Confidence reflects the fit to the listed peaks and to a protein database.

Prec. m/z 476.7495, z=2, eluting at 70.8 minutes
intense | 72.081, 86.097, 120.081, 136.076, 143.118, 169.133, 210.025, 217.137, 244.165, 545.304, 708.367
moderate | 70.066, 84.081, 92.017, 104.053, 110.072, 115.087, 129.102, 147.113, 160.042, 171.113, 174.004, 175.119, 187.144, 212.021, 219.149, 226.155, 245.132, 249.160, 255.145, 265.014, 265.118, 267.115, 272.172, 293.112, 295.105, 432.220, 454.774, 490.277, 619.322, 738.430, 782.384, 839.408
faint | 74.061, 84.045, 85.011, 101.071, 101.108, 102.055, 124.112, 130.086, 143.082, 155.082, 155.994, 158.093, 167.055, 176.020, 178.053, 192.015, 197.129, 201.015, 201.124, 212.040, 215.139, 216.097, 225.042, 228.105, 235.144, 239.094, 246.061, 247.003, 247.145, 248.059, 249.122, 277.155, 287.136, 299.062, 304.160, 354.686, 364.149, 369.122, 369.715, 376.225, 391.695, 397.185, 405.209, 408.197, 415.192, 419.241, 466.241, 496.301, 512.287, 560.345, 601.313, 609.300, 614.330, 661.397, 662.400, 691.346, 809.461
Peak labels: 175.119: y1 | 304.160: y2 | 432.220: y3 | 545.304: y4 | 708.367: y5 | 354.686: y5(2+) | 839.408: y6 | 245.132: b2 | 408.197: b3 | 158.093: y1-NH3 | 287.136: y2-NH3 | 415.192: y3-NH3 | 691.346: y5-NH3 | 217.137: a2 | 84.045: E-H2O immonium | 86.097: L/I immonium | 101.071: Q immonium | 102.055: E immonium | 104.053: M immonium | 136.076: Y immonium
Suggested sequence: LMYLQER
Confidence in the match: very strong
Chemical formula: C42H69N11O12S
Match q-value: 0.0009
Taxon: Pseudomonas aeruginosa
Order not shown by the fragments: none

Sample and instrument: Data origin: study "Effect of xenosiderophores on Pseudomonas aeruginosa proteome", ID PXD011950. Biological source: Pseudomonas aeruginosa PAO1. Sample conditions: strain: PAO1; material: cell lysate; medium: iron-starvation medium. The protease used was trypsin. MS instrument: Q Exactive.